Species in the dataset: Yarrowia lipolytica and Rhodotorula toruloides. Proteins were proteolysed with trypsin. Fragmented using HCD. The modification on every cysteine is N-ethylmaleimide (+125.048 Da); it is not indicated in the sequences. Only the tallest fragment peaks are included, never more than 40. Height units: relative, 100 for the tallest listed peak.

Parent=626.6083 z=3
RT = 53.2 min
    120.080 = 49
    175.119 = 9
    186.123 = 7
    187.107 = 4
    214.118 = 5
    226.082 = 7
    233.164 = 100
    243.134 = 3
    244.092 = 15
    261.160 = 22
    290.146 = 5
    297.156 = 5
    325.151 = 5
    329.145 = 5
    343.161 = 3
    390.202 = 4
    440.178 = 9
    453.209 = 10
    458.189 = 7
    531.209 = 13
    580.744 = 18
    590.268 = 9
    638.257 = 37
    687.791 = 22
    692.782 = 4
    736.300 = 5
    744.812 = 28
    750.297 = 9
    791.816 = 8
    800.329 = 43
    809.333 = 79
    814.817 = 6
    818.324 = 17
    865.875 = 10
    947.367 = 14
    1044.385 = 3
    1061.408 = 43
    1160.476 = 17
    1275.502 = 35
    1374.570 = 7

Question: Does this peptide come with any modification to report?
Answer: Nope.

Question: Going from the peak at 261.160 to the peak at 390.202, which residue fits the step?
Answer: Gap 129.042: glutamate (E), residue mass 129.043.

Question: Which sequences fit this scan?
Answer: FIENVDVNECHYDR
Confidence in the match: confident

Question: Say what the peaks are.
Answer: a2 (233.16) | y12^2+ (809.33) | imm F (120.08) | y7 (1061.41) | y9^2+ (638.26) | y9 (1275.50) | y11^2+ (744.81) | y10^2+ (687.79) | b2 (261.16) | y8^2+ (580.74) | y5 (818.32) | y8 (1160.48) | internal EN (244.09) | y6 (947.37) | y7^2+ (531.21) | y13^2+ (865.88) | y3 (453.21) | y4 (590.27) | y1 (175.12) | internal EN-18 (226.08) | y10 (1374.57) | internal ENVD (458.19) | internal NV-28 (186.12) | y11-17^2+ (736.30) | internal ENV-18 (325.15) | y2 (290.15) | internal NV (214.12) | internal NVD (329.15) | b3 (390.20) | internal ENV (343.16) | internal IE (243.13) | y7-17 (1044.39)

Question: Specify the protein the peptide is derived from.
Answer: FGENESH: predicted gene_1.669 protein (FGENESH: predicted gene_1.669, A0A0K3C7L3, Rhodotorula toruloides), residues 301 to 314 (shared; other genes: 3).

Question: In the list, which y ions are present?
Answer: y1, y2, y3, y4, y5, y6, y7, y8, y9, y10, y11, y12 and y13.